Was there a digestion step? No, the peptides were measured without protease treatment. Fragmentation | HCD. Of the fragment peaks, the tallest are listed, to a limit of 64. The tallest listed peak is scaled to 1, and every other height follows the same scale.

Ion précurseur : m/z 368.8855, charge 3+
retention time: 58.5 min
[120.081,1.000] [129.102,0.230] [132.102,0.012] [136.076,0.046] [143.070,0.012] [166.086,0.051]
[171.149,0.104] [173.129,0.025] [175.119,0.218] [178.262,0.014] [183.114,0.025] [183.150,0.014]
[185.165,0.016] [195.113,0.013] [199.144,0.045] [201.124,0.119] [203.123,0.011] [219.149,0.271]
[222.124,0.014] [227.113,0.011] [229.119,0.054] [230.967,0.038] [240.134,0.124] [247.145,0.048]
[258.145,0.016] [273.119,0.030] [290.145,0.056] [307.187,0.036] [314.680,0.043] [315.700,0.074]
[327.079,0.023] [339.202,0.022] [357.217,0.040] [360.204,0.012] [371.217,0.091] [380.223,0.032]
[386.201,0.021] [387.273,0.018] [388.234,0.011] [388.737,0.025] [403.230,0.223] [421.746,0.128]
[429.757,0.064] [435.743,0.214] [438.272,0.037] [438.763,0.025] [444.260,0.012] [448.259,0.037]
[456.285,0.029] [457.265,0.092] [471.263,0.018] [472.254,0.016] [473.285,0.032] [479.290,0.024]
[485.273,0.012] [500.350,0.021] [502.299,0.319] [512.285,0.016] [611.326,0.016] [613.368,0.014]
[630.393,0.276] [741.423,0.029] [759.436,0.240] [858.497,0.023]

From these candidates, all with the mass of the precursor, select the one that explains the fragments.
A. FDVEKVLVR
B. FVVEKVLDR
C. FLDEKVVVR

The answer is FVVEKVLDR, option B. Ion matches (b and y): 3 for A, 12 for B and 2 for C.

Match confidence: 99%
Explained peaks:
120.081 imm F
502.299 y(4)
630.393 y(5)
219.149 a(2)
759.436 y(6)
403.230 y(3)
175.119 y(1)
240.134 EK-H2O internal
201.124 VE-CO internal
171.149 VV-CO internal
371.217 y(6)-H2O²⁺
315.700 y(5)²⁺
429.757 y(7)²⁺
290.145 y(2)
229.119 VE internal
247.145 b(2)
199.144 VV internal
307.187 y(5)-NH3²⁺
380.223 y(6)²⁺
273.119 y(2)-NH3
456.285 VVEK internal
741.423 y(6)-H2O
479.290 y(8)²⁺
858.497 y(7)
386.201 y(3)-NH3
258.145 EK internal
613.368 y(5)-NH3
485.273 y(4)-NH3